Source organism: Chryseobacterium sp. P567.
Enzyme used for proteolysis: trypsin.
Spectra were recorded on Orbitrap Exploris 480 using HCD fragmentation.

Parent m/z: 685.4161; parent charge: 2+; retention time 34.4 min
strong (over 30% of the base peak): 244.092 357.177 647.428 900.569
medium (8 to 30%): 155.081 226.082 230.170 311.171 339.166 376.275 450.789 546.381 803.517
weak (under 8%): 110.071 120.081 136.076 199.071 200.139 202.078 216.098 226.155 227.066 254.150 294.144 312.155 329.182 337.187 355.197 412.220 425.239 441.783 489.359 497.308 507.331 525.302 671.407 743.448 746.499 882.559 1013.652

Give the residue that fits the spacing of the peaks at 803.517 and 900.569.
With a residue mass of 97.053, proline (P) matches the gap of 97.052.

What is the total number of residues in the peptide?
The peptide has 11 residues.

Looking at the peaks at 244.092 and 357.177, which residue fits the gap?
Delta = 113.085; match: leucine or isoleucine (L/I) (residue mass 113.084).

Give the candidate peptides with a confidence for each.
ENLLPGVTGLK[+229.1629]
Confidence: 99%
Next best: nothing close

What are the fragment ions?
900.57: y7
244.09: b2
357.18: b3
647.43: y4
546.38: y3
376.28: y1
226.08: b2-H2O
450.79: y7^2
339.17: b3-H2O
803.52: y6
155.08: int(PG)
230.17: cleaved tag
254.15: int(PGV)
489.36: y2
746.50: y5
329.18: a3
1013.65: y8
882.56: y7-H2O
355.20: int(PGVT)
216.10: a2
227.07: b2-NH3
441.78: y7-H2O^2
412.22: int(PGVTG)
507.33: y8^2
525.30: int(PGVTGL)

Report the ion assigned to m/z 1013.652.
m/z 1013.652 is assigned as y8, that is, the last 8 residues (LPGVTGLK), charge 1+.